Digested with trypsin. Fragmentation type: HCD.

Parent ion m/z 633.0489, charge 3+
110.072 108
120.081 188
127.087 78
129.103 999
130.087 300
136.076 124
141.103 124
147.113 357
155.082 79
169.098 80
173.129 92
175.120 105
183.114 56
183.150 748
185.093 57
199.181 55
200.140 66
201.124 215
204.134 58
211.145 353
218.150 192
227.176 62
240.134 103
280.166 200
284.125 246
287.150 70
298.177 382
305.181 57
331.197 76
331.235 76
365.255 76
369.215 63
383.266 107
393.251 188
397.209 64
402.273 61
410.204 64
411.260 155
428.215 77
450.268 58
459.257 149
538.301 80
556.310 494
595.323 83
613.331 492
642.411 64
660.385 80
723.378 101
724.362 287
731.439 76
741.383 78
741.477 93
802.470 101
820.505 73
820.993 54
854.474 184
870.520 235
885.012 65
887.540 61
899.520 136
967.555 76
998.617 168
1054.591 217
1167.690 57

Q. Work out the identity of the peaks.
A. {"147.113": "y(1)+", "218.150": "y(2)+", "331.235": "y(3)+", "402.273": "y(4)+", "731.439": "y(7)+", "802.470": "y(8)+", "899.520": "y(9)+", "450.268": "y(9)++", "820.505": "y(15)++", "885.012": "y(16)++", "660.385": "b(5)+", "870.520": "b(7)+", "998.617": "b(8)+", "129.103": "y(1)-H2O+", "130.087": "y(1)-NH3+", "200.140": "y(2)-H2O+", "201.124": "y(2)-NH3+", "240.134": "b(2)-H2O+", "284.125": "internal-PAD", "397.209": "internal-PADL", "120.081": "immonium F"}

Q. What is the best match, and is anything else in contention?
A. KEVFRPLKPADLTALAK - 0.99
Apparently also in the isolation window: PLSLIQGPPGTGK, charge 2, m/z 632.87; its peaks: y(2)+ 204.134, b(2)+ 211.145, b(3)+ 298.177, y(3)+ 305.181, b(4)+ 411.260, y(5)+ 459.257, y(6)+ 556.310, y(7)+ 613.331, y(9)+ 854.474, y(10)+ 967.555, y(11)+ 1054.591